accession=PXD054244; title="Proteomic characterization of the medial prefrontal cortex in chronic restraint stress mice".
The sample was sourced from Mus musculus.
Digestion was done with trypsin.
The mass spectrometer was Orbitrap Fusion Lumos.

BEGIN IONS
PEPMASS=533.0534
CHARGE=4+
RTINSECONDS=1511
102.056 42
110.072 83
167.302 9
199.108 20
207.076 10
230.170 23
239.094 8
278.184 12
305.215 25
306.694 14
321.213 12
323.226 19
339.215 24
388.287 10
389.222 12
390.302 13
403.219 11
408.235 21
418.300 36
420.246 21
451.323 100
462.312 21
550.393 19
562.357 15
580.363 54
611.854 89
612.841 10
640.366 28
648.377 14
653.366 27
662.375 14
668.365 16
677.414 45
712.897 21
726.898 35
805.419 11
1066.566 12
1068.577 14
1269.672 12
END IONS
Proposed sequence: [TMTpro]-LHGIRPEDTEPEK[TMTpro] - confident
Calculated mass: 2128.1774 Da; Share of listed intensity explained: 66%; Cleavages seen: 8 of 12; Protein: Isoform 4 of Microtubule-actin cross-linking factor 1, isoforms 1/2/3/4 (Macf1, Q9QXZ0-4); Location: 305-317; Order not shown by the fragments: I4-D8
Ions assigned: 102.056 is imm. E | 110.072 is imm. H | 278.184 is b2^2 | 305.215 is intact tag | 306.694 is b3^2 | 339.215 is y3^2 | 390.302 is a1 | 408.235 is b8^3 | 418.300 is b1 | 451.323 is y1 | 562.357 is y2-H2O | 580.363 is y2 | 611.854 is b8^2 | 653.366 is b9-H2O^2 | 662.375 is b9^2 | 677.414 is y3 | 726.898 is b10^2